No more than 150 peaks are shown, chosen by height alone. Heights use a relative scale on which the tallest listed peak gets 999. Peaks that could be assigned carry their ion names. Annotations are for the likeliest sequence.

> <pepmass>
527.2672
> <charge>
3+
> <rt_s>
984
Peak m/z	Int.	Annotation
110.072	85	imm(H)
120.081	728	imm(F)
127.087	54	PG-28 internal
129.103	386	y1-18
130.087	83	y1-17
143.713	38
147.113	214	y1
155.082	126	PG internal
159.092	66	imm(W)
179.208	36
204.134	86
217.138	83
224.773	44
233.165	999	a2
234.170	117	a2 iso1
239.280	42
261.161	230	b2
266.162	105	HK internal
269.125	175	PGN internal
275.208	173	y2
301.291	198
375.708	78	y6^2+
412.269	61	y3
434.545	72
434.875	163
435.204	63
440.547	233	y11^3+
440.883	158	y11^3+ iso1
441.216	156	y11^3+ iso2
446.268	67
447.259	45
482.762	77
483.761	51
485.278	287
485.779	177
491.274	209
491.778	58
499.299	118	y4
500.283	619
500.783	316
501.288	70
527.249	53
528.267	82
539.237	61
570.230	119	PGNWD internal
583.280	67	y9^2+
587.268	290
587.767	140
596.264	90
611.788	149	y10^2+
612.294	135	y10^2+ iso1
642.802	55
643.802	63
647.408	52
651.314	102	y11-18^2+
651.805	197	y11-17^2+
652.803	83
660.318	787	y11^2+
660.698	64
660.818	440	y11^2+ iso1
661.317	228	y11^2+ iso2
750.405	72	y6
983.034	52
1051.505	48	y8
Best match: IFPGNWDNHSHKK [confident, 99%]
Mods: none
Molecular formula: C72H102N22O19
Calculated monoisotopic mass: 1578.7692 Da
Explained intensity: 63%
Cleavages seen: 9 of 12
Protein: Lactadherin (MFGE8, Q08431)
Location: 343-355
Protein's organism: Homo sapiens
Stretches of unproven order: I1-F2, W6-D7, N8-H9

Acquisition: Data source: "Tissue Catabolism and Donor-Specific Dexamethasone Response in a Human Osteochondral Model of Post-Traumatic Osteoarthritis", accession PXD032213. In terms of species, the sample is from Homo sapiens. The proteins had been digested by trypsin. Fragmentation by HCD; spectra measured on Q Exactive HF-X.